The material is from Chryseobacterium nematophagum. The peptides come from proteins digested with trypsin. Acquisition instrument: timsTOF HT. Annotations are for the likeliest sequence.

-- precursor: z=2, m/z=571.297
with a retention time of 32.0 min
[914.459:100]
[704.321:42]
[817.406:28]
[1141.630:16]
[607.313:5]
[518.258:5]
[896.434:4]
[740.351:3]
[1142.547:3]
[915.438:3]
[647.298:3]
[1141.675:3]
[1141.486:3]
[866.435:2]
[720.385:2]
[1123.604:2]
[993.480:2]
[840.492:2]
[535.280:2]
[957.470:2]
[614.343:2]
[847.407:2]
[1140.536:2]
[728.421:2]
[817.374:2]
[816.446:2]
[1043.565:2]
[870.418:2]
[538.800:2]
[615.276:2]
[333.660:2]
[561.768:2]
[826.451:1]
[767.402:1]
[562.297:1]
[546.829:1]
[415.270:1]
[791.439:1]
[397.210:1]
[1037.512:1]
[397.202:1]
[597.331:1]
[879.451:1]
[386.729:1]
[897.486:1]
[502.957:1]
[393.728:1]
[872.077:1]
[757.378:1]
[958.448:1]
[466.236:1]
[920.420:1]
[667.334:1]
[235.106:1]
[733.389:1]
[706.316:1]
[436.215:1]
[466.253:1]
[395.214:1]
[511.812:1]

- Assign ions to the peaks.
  {"397.210": "internal-PLGE", "518.258": "y4", "562.297": "precursor-H2O++", "607.313": "b6-NH3", "647.298": "y5", "704.321": "y6", "817.406": "y7", "914.459": "y8"}

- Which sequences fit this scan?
  NIPLGEVEDR
How sure: 99%
Close rivals: nothing close

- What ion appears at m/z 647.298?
  The m/z 647.298 peak is y5, meaning the last 5 residues (EVEDR), charge 1+.

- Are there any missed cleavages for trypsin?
  No missed sites.